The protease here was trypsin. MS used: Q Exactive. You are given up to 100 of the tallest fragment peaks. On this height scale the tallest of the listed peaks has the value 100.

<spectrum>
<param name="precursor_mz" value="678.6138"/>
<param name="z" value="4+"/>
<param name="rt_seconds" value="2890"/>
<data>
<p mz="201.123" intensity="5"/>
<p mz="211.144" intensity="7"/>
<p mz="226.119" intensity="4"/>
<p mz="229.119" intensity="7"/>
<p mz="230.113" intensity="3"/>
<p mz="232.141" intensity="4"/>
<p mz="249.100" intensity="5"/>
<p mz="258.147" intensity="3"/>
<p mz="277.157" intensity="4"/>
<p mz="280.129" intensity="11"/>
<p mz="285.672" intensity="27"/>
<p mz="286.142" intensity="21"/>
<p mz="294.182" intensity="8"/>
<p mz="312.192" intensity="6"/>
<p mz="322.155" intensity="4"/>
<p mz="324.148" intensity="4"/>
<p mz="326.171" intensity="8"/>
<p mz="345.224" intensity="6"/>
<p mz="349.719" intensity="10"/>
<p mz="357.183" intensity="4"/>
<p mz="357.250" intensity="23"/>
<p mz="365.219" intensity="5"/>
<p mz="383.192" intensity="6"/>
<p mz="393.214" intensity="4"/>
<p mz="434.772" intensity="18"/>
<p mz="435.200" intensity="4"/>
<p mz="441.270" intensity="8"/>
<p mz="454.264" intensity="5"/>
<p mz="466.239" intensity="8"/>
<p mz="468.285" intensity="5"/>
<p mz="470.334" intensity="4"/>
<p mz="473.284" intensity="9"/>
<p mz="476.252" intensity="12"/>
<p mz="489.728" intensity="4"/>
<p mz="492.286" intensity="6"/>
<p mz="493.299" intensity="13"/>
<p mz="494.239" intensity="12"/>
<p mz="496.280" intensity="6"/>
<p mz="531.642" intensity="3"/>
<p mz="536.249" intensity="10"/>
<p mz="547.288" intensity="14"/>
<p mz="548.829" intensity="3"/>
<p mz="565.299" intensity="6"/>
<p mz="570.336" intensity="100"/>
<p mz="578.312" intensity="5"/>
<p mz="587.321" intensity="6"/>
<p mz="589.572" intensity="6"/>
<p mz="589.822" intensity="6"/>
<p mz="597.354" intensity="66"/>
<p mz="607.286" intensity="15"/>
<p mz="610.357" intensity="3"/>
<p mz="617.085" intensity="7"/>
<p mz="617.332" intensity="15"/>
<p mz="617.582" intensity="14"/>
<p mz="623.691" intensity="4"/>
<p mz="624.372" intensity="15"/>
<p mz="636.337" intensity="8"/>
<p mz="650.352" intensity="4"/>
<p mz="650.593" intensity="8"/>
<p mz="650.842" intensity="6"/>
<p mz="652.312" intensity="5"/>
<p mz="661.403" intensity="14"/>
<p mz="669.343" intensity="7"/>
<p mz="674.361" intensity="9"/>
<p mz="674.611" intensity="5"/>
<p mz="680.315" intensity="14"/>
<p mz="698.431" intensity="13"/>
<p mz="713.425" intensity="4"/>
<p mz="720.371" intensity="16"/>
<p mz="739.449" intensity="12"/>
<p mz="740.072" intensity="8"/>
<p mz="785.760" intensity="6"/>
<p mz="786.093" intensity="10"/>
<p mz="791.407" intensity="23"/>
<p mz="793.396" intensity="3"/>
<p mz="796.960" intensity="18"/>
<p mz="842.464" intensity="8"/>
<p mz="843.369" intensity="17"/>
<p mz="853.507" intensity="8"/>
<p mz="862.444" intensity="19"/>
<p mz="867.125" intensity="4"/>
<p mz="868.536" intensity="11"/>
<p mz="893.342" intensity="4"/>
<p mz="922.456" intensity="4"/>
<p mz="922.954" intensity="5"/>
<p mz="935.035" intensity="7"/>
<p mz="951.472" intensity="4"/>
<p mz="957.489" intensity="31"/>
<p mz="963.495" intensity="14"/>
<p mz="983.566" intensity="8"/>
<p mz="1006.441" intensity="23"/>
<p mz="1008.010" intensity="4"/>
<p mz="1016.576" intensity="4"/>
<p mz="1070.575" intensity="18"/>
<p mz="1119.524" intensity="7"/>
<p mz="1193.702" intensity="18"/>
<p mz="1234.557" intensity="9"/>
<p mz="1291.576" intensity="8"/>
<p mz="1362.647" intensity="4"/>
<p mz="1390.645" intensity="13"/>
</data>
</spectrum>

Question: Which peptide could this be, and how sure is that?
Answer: IDQHWYYIDGVKPIDGIKPQIGR
Conf.: 99%
Other candidates: none

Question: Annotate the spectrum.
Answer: y5 570.336 | y11^2 597.354 | y5^2 285.672 | b7 1006.441 | y15^2 796.960 | y8^2 434.772 | y11 1193.702 | int(PIDGIK) 624.372 | b5 680.315 | y12^2 661.403 | b11 1390.645 | y6 698.431 | y14^3 493.299 | b4 494.239 | y14^2 739.449 | y8 868.536 | y6^2 349.719 | y20^3 13C 786.093 | b9 1234.557 | prec-NH3^4 674.361 | y4 473.284 | y22^4 13C 650.593 | b10 1291.576 | y9 983.566 | a4 466.239 | y16^2 853.507 | y19^3 740.072 | int(PID) 326.171 | y12^3 441.270 | y17^2 935.035 | int(PI) 211.144 | b2 229.119 | b8 1119.524 | y22^4 13C2 650.842 | y20^4 13C 589.822 | int(PIDG) 383.192 | int(PIDGI) 496.280 | y9^2 492.286 | y20^3 785.760 | y3 345.224 | y20^4 589.572 | a5 652.312 | int(KPID) 454.264 | prec-NH3^4 13C 674.611 | b15^2 13C 922.954 | a2 201.123 | y22^4 650.352 | y17^3 623.691 | y18^2 1016.576 | int(HW) 324.148 | b15^2 922.456 | int(PQ) 226.119 | y2 232.141 | y5-NH3^2 277.157 | a11 1362.647 | y10^2 548.829 | y15^3 531.642
Likely also present: GDILDENELPLK (2+), giving b3 286.142 | y3 357.250 | y4 470.334 | y6 713.425 | y7 842.464 | y8 957.489 | y9 1070.575